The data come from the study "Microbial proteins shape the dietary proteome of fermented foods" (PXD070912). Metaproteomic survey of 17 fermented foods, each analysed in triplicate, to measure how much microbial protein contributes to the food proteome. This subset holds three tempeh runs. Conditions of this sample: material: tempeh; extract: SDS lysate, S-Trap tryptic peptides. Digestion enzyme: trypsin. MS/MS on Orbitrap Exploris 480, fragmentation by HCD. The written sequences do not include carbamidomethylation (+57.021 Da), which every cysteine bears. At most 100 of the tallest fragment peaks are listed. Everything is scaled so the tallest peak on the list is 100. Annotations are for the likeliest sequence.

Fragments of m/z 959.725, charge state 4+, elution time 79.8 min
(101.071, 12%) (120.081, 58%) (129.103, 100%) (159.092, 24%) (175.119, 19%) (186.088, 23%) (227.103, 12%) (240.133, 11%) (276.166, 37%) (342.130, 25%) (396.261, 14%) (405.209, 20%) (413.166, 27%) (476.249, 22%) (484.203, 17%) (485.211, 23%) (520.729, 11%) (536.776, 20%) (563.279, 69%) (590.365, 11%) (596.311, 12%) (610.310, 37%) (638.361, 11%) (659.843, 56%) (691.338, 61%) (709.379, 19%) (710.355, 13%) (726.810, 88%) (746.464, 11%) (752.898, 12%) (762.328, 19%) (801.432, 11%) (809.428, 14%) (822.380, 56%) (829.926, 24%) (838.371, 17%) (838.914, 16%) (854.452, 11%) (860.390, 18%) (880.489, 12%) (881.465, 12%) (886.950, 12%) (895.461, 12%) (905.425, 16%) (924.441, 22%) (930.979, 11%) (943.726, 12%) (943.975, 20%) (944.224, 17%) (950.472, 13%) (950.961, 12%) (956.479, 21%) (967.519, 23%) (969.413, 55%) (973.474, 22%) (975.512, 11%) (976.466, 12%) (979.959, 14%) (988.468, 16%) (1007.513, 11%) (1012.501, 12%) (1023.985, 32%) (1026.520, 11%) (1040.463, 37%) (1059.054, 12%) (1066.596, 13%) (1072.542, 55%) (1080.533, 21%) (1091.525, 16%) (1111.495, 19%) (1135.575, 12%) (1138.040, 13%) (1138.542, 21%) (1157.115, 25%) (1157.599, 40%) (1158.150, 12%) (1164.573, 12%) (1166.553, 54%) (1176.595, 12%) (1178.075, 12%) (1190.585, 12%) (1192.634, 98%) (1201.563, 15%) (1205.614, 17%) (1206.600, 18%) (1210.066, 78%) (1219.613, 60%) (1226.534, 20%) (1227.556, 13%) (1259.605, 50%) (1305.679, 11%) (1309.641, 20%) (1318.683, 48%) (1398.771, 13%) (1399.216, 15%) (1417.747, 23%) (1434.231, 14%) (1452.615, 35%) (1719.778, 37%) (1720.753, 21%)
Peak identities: 175.119 y1 +R; 276.166 y2 +T; 405.209 y3 +E; 476.249 y4 +A; 563.279 y5 +S; 691.338 y6 +Q; 822.380 y7 +M; 969.413 y8 +M[Oxidation]; 485.211 y8 2+; 1040.463 y9 +A; 520.729 y9 2+; 1111.495 y10 +A; 1452.615 y13 +PED; 726.810 y13 2+; 762.328 y14 2+ +A; 1719.778 y16 +PV; 860.390 y16 2+; 924.441 y17 2+ +K; 988.468 y18 2+ +Q; 1023.985 y19 2+ +A; 1080.533 y20 2+ +L; 1138.040 y21 2+ +D; 1166.553 y22 2+ +G; 1210.066 y23 2+ +S; 1259.605 y24 2+ +V; 186.088 b2 +GQ; 638.361 b6; 801.432 b7 +Y; 973.474 b9 +GD; 1072.542 b10 +V; 536.776 b10 2+; 1219.613 b11 +F; 610.310 b11 2+; 1318.683 b12 +V; 659.843 b12 2+; 1417.747 b13 +V; 709.379 b13 2+; 752.898 b14 2+ +S; 838.914 b16 2+ +GD; 895.461 b17 2+ +L; 930.979 b18 2+ +A; 1059.054 b20 2+ +QK; 1157.115 b22 2+ +PV; 1192.634 b23 2+ +A; 1305.679 b25 2+ +PE; 1434.231 b28 2+ +DAA; 979.959 y18-NH3 2+; 1178.075 y23-CH4SO 2+; 1201.563 y23-NH3 2+; 886.950 b17-NH3 2+; 943.726 precursor-CH4SO 4+; 227.103 internal-PE; 342.130 internal-PED; 396.261 internal-KPVA; 413.166 internal-APED; 484.203 internal-PEDAA; 101.071 Imm-Q; 120.081 Imm-F; 943.975 precursor-CH4SO 4+ isotope; 944.224 precursor-CH4SO 4+ 2nd isotope; 1138.542 y21 2+ isotope
Matches:
* GQNPIKYGDVFVVSGDLAQKPVAPEDAAM[Oxidation]MQSAETR (more likely than not)
* GQNPIKYGDVFVVSGDLAQKPVAPEDAAMM[Oxidation]QSAETR (less likely)
The site of the modification is ambiguous.